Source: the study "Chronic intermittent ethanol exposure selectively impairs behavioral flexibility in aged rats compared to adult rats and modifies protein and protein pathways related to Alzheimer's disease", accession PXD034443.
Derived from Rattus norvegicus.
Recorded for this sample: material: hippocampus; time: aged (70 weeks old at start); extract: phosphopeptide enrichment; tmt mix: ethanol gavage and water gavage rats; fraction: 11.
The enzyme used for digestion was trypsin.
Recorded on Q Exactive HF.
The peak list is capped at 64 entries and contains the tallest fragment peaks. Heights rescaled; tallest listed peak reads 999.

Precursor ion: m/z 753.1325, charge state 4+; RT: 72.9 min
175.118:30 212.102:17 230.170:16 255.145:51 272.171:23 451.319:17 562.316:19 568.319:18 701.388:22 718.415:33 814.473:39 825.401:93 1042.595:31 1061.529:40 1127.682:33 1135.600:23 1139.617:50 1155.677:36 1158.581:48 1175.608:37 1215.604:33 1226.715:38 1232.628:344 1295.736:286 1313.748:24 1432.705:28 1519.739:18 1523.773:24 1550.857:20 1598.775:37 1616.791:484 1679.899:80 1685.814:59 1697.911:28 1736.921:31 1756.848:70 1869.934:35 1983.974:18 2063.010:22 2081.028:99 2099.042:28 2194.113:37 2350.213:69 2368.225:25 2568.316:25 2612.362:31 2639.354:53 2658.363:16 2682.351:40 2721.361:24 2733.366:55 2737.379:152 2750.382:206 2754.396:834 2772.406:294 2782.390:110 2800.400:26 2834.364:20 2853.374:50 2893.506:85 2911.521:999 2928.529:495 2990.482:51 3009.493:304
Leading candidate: [TMTpro]-AADRLPNLAS[Phospho]PSAEGPPRPC[Carbamidomethyl]PGAAPR (prob. 0.95) or [TMTpro]-AADRLPNLASPS[Phospho]AEGPPRPC[Carbamidomethyl]PGAAPR (prob. 0.05)
Too few site-determining ions to place the modification firmly.
Modified residues: a TMTpro tag on the N-terminus, phosphorylation on S10 and carbamidomethylation on C20; Calculated mass: 3008.4976 Da; Intensity explained: 41%; Bond coverage: 14 of 25; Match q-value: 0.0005; Organism: Rattus norvegicus; Precursor neutral mass: 3008.501 Da; Order not shown by the fragments: A1-D3, L5-N7, A13-E14, P16-R18, P19-C20, P21-A24
Assigned peaks under the best match:
- 175.118: y1
- 255.145: y2-NH3
- 272.171: y2
- 562.316: b3
- 568.319: y6
- 701.388: b4-NH3
- 718.415: b4
- 814.473: b5-NH3
- 825.401: y8
- 1042.595: b7
- 1061.529: y10-NH3
- 1127.682: a8
- 1155.677: b8
- 1158.581: y11-NH3
- 1175.608: y11
- 1215.604: y12-NH3
- 1226.715: b9
- 1232.628: y12
- 1295.736: b10-H3PO4
- 1432.705: y14
- 1519.739: y15
- 1550.857: b13-H3PO4
- 1598.775: y16-H2O
- 1616.791: y16
- 1679.899: b14-H3PO4
- 1685.814: y17-H3PO4
- 1736.921: b15-H3PO4
- 1756.848: y18-H3PO4
- 1869.934: y19-H3PO4
- 1983.974: y20-H3PO4
- 2081.028: y21-H3PO4
- 2194.113: y22-H3PO4
- 2350.213: y23-H3PO4
- 3009.493: precursor